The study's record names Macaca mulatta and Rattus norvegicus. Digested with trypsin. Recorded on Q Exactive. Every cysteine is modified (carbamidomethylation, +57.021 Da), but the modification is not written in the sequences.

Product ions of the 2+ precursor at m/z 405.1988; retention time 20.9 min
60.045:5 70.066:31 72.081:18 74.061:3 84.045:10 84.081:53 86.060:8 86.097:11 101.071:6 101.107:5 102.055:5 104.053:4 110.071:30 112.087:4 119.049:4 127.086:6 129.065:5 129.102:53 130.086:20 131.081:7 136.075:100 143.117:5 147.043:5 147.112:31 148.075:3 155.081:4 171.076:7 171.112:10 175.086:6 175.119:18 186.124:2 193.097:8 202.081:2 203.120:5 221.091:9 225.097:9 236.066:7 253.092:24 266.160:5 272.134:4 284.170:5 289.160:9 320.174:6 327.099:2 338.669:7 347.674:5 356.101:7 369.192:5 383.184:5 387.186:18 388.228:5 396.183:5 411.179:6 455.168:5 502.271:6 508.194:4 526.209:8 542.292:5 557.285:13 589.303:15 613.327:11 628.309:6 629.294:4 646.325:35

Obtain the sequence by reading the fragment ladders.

Precursor record: m/z 405.1988 | charge 2+ | neutral mass 808.383 Da.

y ladder from the C-terminus, baseline water + proton = 19.018:
y1 175.119: +156.101 = R
y2 289.160: +114.041 = N
y3 388.228: +99.068 = V
y4 502.271: +114.043 = N
y5 589.303: +87.032 = S
y6 646.325: +57.022 = G
From the final y ion to the whole peptide (MH+): 163.07 = Y

Answer: the peptide is YGSNVNR, with calculated mass 808.383 Da.

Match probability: 0.99
Assignments: 175.12 is y1 +R, 289.16 is y2 +N, 388.23 is y3 +V, 502.27 is y4 +N, 589.30 is y5 +S, 646.33 is y6 +G, 221.09 is b2 +YG, 272.13 is y2-NH3, 628.31 is y6-H2O, 629.29 is y6-NH3, 193.10 is a2, 60.05 is imm. S, 72.08 is imm. V, 112.09 is imm. R-NH3, 136.08 is imm. Y